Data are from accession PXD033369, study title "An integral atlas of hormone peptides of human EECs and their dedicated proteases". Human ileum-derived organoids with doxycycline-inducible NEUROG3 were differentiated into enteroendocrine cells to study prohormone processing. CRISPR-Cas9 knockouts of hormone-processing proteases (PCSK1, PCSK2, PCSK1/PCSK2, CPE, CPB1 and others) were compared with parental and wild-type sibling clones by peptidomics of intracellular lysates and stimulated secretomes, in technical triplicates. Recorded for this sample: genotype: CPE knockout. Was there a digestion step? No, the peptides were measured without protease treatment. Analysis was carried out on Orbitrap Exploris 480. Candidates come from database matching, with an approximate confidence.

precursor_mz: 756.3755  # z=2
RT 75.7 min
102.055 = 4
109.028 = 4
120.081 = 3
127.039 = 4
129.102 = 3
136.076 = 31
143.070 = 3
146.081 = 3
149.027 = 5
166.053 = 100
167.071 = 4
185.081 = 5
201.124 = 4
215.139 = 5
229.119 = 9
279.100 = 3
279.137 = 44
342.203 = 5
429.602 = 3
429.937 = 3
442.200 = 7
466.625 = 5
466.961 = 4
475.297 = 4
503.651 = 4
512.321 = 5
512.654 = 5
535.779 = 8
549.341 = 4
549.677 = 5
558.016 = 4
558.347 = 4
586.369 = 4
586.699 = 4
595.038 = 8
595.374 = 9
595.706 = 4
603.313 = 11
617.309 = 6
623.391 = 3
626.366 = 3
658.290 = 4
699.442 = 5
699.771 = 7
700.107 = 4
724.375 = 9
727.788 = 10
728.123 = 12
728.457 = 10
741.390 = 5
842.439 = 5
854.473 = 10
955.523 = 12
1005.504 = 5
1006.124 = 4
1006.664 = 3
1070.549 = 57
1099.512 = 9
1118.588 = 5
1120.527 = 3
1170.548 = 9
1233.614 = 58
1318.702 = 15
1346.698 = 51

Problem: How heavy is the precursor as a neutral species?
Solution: Mass (neutral) 1510.736 Da, computed as (m/z − 1.00728) × 2.

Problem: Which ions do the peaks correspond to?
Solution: 102.055 [y1-64], 136.076 [immonium Y], 166.053 [y1], 201.124 [a2], 215.139 [y2-64], 229.119 [b2], 279.100 [internal-DY], 279.137 [y2], 342.203 [b3], 442.200 [y3], 535.779 [b10^2], 617.309 [b11^2], 626.366 [b6], 724.375 [precursor-64^2], 741.390 [b7], 854.473 [b8], 955.523 [b9], 1070.549 [b10], 1099.512 [y9], 1170.548 [y10], 1233.614 [b11], 1318.702 [a12], 1346.698 [b12]

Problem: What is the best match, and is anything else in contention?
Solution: LDLAGRDLTDYLM(+15.99) (confidence 0.99)